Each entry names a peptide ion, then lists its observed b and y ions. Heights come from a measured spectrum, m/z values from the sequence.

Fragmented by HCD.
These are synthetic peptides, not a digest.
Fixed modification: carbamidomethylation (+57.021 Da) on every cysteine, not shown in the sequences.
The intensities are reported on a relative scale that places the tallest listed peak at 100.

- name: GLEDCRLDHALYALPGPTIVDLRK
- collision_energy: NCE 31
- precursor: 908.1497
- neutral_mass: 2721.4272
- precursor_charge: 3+
- 147.113 (1) = y1;
- 171.113 (2) = b2;
- 300.155 (1) = b3;
- 303.214 (1) = y2;
- 415.182 (1) = b4;
- 416.298 (26) = y3;
- 471.293 (10) = y8++;
- 499.803 (5) = y9++;
- 531.325 (3) = y4;
- 548.330 (34) = y10++;
- 548.746 (25) = b9++;
- 584.264 (71) = b10++;
- 604.872 (5) = y11++;
- 630.393 (5) = y5;
- 640.806 (65) = b11++;
- 722.338 (62) = b12++;
- 731.314 (1) = b6;
- 743.477 (3) = y6;
- 757.856 (91) = b13++;
- 814.398 (18) = b14++;
- 862.925 (1) = b15++;
- 891.436 (1) = b16++;
- 941.578 (8) = y8;
- 959.425 (7) = b8;
- 998.599 (11) = y9;
- 1095.652 (100) = y10;
- 1167.521 (2) = b10;
- 1208.736 (7) = y11;
- 1279.773 (6) = y12;
- 1442.837 (4) = y13;
- 1514.706 (3) = b13;
- 1555.921 (1) = y14;
- 1627.790 (9) = b14

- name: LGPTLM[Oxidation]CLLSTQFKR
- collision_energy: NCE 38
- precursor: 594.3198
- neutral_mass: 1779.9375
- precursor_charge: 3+
- 171.113 (15) = b2;
- 175.119 (34) = y1;
- 303.214 (9) = y2;
- 340.198 (4) = y5++;
- 369.213 (4) = b4;
- 383.714 (5) = y6++;
- 440.256 (2) = y7++;
- 450.282 (17) = y3;
- 482.297 (2) = b5;
- 576.813 (5) = y9++;
- 578.341 (21) = y4;
- 629.333 (4) = b6;
- 650.331 (8) = y10++;
- 679.389 (27) = y5;
- 706.873 (2) = y11++;
- 757.397 (2) = y12++;
- 766.421 (100) = y6;
- 789.363 (6) = b7;
- 879.505 (57) = y7;
- 902.447 (2) = b8;
- 992.589 (18) = y8;
- 1152.619 (24) = y9;
- 1299.655 (2) = y10

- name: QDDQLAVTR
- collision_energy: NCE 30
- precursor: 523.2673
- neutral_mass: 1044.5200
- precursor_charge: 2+
- 175.119 (14) = y1;
- 244.093 (18) = b2;
- 276.167 (35) = y2;
- 359.120 (24) = b3;
- 375.235 (43) = y3;
- 446.272 (100) = y4;
- 487.178 (3) = b4;
- 559.356 (50) = y5;
- 600.262 (1) = b5;
- 687.415 (17) = y6;
- 802.442 (33) = y7;
- 917.469 (20) = y8

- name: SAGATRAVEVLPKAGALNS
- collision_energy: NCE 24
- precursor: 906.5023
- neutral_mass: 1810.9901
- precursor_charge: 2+
- 532.273 (8) = y6;
- 660.367 (2) = y7;
- 676.388 (16) = b14++;
- 704.899 (6) = b15++;
- 714.389 (8) = b8;
- 740.418 (16) = b16++;
- 757.420 (45) = y8;
- 796.960 (9) = b17++;
- 827.468 (2) = y17++;
- 843.432 (11) = b9;
- 853.981 (32) = b18++;
- 862.986 (6) = y18++;
- 870.504 (13) = y9;
- 942.500 (32) = b10;
- 969.573 (5) = y10;
- 1055.584 (100) = b11;
- 1098.615 (2) = y11;
- 1152.637 (2) = b12;
- 1280.732 (11) = b13;
- 1351.769 (3) = b14

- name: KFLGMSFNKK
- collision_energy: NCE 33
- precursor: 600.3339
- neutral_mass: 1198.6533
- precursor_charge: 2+
- 147.113 (92) = y1;
- 275.208 (14) = y2;
- 276.171 (17) = b2;
- 389.251 (28) = y3;
- 389.255 (28) = b3;
- 536.319 (12) = y4;
- 623.351 (28) = y5;
- 664.349 (6) = b6;
- 754.392 (9) = y6;
- 811.413 (75) = y7;
- 811.417 (75) = b7;
- 924.497 (88) = y8;
- 1053.555 (32) = b9;
- 1071.566 (100) = y9

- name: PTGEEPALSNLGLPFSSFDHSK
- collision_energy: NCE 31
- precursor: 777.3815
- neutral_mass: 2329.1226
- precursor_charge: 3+
- 147.113 (3) = y1;
- 199.108 (9) = b2;
- 234.145 (8) = y2;
- 256.129 (2) = b3;
- 371.204 (24) = y3;
- 385.172 (10) = b4;
- 477.719 (1) = y8++;
- 486.231 (9) = y4;
- 514.214 (32) = b5;
- 526.246 (87) = y9++;
- 582.788 (5) = y10++;
- 633.299 (6) = y5;
- 682.304 (27) = b7;
- 720.331 (11) = y6;
- 795.388 (20) = b8;
- 807.363 (30) = y7;
- 882.420 (8) = b9;
- 908.965 (3) = y17++;
- 954.432 (15) = y8;
- 996.463 (25) = b10;
- 1051.484 (100) = y9;
- 1109.547 (3) = b11;
- 1164.568 (4) = y10;
- 1166.569 (20) = b12;
- 1221.590 (14) = y11;
- 1279.653 (6) = b13;
- 1334.674 (2) = y12;
- 1448.717 (1) = y13;
- 1535.749 (1) = y14

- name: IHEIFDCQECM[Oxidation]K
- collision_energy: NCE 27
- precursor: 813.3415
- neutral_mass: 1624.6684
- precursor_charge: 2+
- 147.113 (3) = y1;
- 251.150 (100) = b2;
- 294.148 (7) = y2;
- 380.193 (89) = b3;
- 436.159 (1) = y6++;
- 454.179 (13) = y3;
- 493.277 (25) = b4;
- 583.221 (7) = y4;
- 640.345 (9) = b5;
- 711.280 (4) = y5;
- 755.372 (11) = b6;
- 756.799 (68) = y11++;
- 871.311 (17) = y6;
- 915.403 (3) = b7;
- 986.338 (21) = y7;
- 1043.462 (4) = b8;
- 1133.406 (42) = y8;
- 1172.504 (7) = b9;
- 1246.490 (34) = y9;
- 1332.535 (4) = b10;
- 1375.533 (62) = y10;
- 1479.570 (2) = b11

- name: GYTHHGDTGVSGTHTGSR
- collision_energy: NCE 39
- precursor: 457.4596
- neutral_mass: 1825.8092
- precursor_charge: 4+
- 175.119 (18) = y1;
- 221.092 (12) = b2;
- 279.143 (41) = y5++;
- 319.172 (35) = y3;
- 329.667 (14) = y6++;
- 384.657 (9) = b7++;
- 401.694 (42) = y8++;
- 420.220 (100) = y4;
- 435.180 (6) = b8++;
- 451.228 (9) = y9++;
- 456.880 (14) = y14+++;
- 479.739 (10) = y10++;
- 557.279 (47) = y5;
- 658.327 (14) = y6;
- 684.816 (17) = y14++;
- 715.348 (36) = y7;
- 802.380 (74) = y8;
- 901.449 (8) = y9;
- 926.375 (11) = b9;
- 958.470 (8) = y10;
- 1059.518 (8) = y11;
- 1231.566 (7) = y13

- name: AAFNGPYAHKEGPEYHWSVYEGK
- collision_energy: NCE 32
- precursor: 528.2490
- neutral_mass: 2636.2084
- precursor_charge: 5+
- 143.081 (58) = b2;
- 147.113 (30) = y1;
- 204.134 (90) = y2;
- 290.150 (8) = b3;
- 333.177 (26) = y3;
- 496.240 (43) = y4;
- 503.243 (23) = y8++;
- 584.775 (25) = y9++;
- 595.309 (24) = y5;
- 615.957 (14) = y15+++;
- 639.636 (24) = y16+++;
- 682.341 (57) = y6;
- 693.990 (37) = y17+++;
- 697.822 (13) = y11++;
- 726.333 (56) = y12++;
- 726.341 (56) = y18+++;
- 745.348 (100) = y19+++;
- 783.363 (38) = y20+++;
- 790.854 (16) = y13++;
- 854.902 (29) = y14++;
- 868.420 (65) = y7;
- 923.431 (24) = y15++;
- 1005.479 (11) = y8

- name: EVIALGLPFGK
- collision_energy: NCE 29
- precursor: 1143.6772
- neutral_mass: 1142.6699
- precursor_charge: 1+
- 204.134 (4) = y2;
- 229.118 (2) = b2;
- 342.202 (4) = b3;
- 351.203 (3) = y3;
- 413.239 (11) = b4;
- 448.255 (100) = y4;
- 526.324 (5) = b5;
- 561.340 (10) = y5;
- 583.345 (40) = b6;
- 618.361 (24) = y6;
- 696.429 (12) = b7;
- 731.445 (12) = y7;
- 793.482 (1) = b8;
- 802.482 (8) = y8;
- 915.566 (4) = y9;
- 997.572 (2) = b10

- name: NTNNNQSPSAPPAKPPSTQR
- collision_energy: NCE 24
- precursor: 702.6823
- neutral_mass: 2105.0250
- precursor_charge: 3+
- 216.098 (29) = b2;
- 330.141 (5) = b3;
- 343.185 (11) = y6++;
- 407.233 (4) = y7++;
- 444.184 (11) = b4;
- 491.277 (7) = y9++;
- 539.804 (100) = y10++;
- 558.227 (9) = b5;
- 575.322 (5) = y11++;
- 667.365 (78) = y13++;
- 685.363 (41) = y6;
- 686.285 (6) = b6;
- 710.881 (86) = y14++;
- 773.317 (5) = b7;
- 774.910 (28) = y15++;
- 831.932 (33) = y16++;
- 888.953 (30) = y17++;
- 945.974 (47) = y18++;
- 981.548 (5) = y9;
- 1028.439 (8) = b10;
- 1078.600 (6) = y10

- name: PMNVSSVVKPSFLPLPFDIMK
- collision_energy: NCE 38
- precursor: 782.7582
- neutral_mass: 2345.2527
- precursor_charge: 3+
- 147.113 (21) = y1;
- 229.101 (43) = b2;
- 278.153 (19) = y2;
- 343.143 (90) = b3;
- 391.237 (13) = y3;
- 442.212 (26) = b4;
- 506.264 (14) = y4;
- 529.244 (9) = b5;
- 616.276 (6) = b6;
- 653.333 (3) = y5;
- 715.344 (8) = b7;
- 750.385 (100) = y6;
- 766.931 (5) = y13++;
- 814.413 (10) = b8;
- 863.470 (10) = y7;
- 942.508 (4) = b9;
- 960.522 (63) = y8;
- 1073.606 (9) = y9;
- 1220.675 (4) = y10;
- 1307.707 (3) = y11;
- 1386.745 (4) = b13;
- 1404.760 (26) = y12